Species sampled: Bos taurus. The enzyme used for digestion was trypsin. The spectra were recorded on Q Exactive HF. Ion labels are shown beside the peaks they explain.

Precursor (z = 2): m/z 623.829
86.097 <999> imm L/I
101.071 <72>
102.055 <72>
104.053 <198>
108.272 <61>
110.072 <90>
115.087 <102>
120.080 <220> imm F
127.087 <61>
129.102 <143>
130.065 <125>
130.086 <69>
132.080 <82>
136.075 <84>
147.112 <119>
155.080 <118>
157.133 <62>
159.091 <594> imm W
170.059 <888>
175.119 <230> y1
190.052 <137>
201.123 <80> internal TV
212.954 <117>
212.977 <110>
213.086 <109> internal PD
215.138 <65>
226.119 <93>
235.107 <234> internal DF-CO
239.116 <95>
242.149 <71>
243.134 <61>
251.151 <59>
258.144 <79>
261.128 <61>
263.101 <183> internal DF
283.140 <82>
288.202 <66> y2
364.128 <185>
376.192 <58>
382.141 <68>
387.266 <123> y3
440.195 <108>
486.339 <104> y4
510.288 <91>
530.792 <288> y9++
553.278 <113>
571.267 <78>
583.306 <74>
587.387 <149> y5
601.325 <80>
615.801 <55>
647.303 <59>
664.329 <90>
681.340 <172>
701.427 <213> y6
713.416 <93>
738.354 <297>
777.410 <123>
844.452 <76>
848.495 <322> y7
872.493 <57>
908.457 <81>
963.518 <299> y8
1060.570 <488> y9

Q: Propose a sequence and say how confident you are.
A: {"WPDFNTVVIR": "99%"}

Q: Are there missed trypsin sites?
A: None were missed.

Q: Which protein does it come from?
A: Glycine N-acyltransferase-like protein (LOC518623, F1MXS3), residues 49 to 58; the same sequence is also encoded elsewhere (other genes: 1).

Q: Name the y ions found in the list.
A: y1, y2, y3, y4, y5, y6, y7, y8 and y9.

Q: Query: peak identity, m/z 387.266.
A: m/z 387.266 is identified as y3, representing the last 3 residues (VIR), charge 1+.